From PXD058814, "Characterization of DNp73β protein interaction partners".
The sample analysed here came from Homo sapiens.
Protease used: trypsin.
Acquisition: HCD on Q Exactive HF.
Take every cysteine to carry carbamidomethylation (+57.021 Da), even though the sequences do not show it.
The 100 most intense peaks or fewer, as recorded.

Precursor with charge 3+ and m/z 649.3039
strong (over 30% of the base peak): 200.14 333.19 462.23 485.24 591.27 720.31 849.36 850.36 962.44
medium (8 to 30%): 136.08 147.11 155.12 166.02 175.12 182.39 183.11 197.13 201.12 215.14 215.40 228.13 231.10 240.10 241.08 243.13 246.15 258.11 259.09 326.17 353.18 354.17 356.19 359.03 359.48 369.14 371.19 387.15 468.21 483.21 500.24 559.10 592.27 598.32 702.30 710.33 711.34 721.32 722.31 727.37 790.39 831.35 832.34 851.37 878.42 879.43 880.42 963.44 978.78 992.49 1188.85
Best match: NIQELEEQLEEEESAR
Confidence: 0.99
Theoretical neutral mass: 1944.8912 Da | Mass error: -0.7 ppm | Matched intensity: 75% | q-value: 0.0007 | Protein: Myosin-9 (MYH9, P35579) | Position in protein: 944-959 | Termini: one end was not made by the enzyme | Residues whose order the peaks leave open: N1-I2, E7-Q8
Matched peaks: 175.12 y1; 246.15 y2; 333.19 y3; 462.23 y4; 591.27 y5; 720.31 y6; 849.36 y7; 962.44 y8; 228.13 b2; 356.19 b3; 485.24 b4; 598.32 b5; 727.37 b6; 702.30 y6-H2O; 831.35 y7-H2O; 468.21 b4-NH3; 710.33 b6-NH3; 200.14 a2; 215.14 internal EL-CO; 231.10 internal EE-CO; 240.10 internal QE-H2O; 241.08 internal EE-H2O; 243.13 internal EL; 258.11 internal QE; 259.09 internal EE; 353.18 internal IQE-H2O; 371.19 internal IQE; 387.15 internal EEQ; 500.24 internal QELE; 592.27 y5+i; 721.32 y6+i; 850.36 y7+i; 851.37 y7+2i; 963.44 y8+i